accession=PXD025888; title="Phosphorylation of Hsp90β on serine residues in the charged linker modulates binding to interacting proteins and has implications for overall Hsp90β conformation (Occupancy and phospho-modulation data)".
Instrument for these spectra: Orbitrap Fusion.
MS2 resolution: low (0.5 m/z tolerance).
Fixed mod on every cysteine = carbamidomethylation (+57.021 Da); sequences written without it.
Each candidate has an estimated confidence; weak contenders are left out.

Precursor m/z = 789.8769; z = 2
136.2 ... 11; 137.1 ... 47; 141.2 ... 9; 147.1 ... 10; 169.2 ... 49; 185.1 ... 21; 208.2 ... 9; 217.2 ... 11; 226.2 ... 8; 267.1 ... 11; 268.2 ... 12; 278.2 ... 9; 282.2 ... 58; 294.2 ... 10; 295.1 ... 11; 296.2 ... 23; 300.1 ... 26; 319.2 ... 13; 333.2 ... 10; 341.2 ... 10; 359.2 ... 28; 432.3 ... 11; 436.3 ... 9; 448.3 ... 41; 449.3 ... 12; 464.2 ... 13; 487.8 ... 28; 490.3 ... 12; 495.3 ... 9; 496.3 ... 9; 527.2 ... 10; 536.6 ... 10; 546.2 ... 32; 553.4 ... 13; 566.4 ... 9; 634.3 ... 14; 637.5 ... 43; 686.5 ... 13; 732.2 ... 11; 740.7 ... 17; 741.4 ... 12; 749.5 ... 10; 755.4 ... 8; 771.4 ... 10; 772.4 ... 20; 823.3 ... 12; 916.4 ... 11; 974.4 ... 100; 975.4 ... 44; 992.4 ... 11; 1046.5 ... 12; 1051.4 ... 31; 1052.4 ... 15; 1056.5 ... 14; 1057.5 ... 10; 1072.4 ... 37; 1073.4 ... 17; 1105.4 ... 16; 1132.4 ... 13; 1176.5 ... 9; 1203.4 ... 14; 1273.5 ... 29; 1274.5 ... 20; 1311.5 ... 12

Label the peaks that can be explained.
y1+ = 185.1 | y2+ = 282.2 | y4+ = 546.2 | y6+ = 732.2 | y8+ = 975.4 | y9+ = 1072.4 | y10+ = 1203.4 | y11+ = 1274.5 | y12++ = 686.5 | b2+ = 208.2 | y4-H3PO4+ = 448.3 | y6-H3PO4+ = 634.3 | y7-H3PO4+ = 749.5 | y9-H3PO4+ = 974.4 | y10-H3PO4+ = 1105.4 | y10-H3PO4++ = 553.4 | y11-H3PO4+ = 1176.5 | y12-H3PO4++ = 637.5 | b4-NH3+ = 359.2 | b5-NH3+ = 490.3 | b9-H2O+ = 916.4 | y9+ iso1 = 1073.4

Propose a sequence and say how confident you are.
- AK(+8)PAMPQDSVPS(ph)PR(+10) [secure]

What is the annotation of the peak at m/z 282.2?
Peak m/z 282.2 -> y2+: the last 2 residues (PR), charge 1+.

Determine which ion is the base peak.
The ion at m/z 974.4 is y9-H3PO4+, corresponding to the last 9 residues (PQDSVPSPR), charge 1+ after loss of phosphoric acid.

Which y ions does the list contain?
y1, y2, y4, y6, y8, y9, y10, y11 and y12.

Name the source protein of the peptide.
ATP-citrate synthase (ACLY, P53396), residues 470 to 483.